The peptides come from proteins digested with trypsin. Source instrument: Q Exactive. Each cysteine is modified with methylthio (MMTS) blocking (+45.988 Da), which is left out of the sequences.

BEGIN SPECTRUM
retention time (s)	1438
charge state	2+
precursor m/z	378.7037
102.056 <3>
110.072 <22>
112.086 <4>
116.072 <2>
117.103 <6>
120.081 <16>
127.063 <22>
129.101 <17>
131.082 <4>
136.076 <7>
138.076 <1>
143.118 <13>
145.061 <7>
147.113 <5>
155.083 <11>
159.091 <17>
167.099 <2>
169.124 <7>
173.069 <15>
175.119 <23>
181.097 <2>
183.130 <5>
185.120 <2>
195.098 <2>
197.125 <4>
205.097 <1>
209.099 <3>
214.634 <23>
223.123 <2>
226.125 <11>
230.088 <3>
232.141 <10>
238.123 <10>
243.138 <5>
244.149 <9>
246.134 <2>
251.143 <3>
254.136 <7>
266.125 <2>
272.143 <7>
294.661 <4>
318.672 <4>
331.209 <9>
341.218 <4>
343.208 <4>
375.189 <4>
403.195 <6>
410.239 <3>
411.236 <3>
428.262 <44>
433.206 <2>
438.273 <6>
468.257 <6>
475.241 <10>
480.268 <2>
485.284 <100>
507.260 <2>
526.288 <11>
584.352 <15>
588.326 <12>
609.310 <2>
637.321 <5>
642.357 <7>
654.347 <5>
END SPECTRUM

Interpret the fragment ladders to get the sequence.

The precursor sits at m/z 378.7037 with charge 2+, so the neutral mass is 755.393 Da.

y series (read from the C-terminus; start 19.018, water plus a proton):
y1 175.119: +156.101 = R
y2 232.141: +57.022 = G
y3 331.209: +99.068 = V
y4 428.262: +97.053 = P
y5 485.284: +57.022 = G
y6 584.352: +99.068 = V
Remaining mass between the last y ion and MH+: 172.05 = a gap that fits D + G (order open)

These steps get as far as [gap 172.05]VGPVGR, leaving the gaps open.

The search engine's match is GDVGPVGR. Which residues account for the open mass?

- GD: calculated 172.048, observed 172.05
Calculated mass 755.393 Da; observed 755.393 Da.

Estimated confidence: near certain
Ions assigned: 112.086 (immonium R-NH3); 145.061 (a(2)); 155.083 (int GP); 175.119 (y(1)); 214.634 (y(4)++); 232.141 (y(2)); 331.209 (y(3)); 411.236 (y(4)-NH3); 428.262 (y(4)); 468.257 (y(5)-NH3); 485.284 (y(5)); 507.260 (b(6)-H2O); 584.352 (y(6))